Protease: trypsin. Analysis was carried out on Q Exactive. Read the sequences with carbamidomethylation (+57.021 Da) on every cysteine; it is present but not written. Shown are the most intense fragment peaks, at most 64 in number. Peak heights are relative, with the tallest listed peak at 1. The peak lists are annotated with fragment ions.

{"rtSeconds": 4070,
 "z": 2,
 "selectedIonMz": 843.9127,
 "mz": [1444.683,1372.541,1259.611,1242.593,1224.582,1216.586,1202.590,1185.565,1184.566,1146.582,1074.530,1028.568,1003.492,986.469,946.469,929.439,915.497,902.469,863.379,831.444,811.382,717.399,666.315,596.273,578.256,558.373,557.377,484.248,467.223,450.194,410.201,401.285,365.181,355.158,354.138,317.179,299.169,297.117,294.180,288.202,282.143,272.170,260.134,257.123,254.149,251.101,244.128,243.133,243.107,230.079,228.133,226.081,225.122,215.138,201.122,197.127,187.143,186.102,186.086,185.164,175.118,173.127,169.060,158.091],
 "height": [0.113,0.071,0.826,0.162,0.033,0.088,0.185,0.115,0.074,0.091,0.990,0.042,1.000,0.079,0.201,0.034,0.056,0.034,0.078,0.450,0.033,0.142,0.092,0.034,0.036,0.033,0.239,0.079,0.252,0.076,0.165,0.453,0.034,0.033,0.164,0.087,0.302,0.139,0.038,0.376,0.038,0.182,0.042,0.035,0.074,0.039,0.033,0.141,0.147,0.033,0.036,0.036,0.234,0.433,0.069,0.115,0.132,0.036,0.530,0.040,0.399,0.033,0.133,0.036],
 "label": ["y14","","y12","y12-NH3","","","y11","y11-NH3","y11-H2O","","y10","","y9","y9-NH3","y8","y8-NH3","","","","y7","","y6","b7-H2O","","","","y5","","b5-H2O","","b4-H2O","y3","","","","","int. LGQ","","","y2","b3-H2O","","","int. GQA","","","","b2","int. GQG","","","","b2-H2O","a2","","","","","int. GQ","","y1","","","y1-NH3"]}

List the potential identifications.
  ELGQGQAGDNCGVLLR - 99%

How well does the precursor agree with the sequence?
Expected m/z 843.9150; deviation -2.8 ppm.

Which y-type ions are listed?
y1, y2, y3, y5, y6, y7, y8, y9, y10, y11, y12 and y14.

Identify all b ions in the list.
b2.

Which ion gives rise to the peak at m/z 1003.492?
m/z 1003.492 is assigned as y9, that is, the last 9 residues (GDNCGVLLR), charge 1+.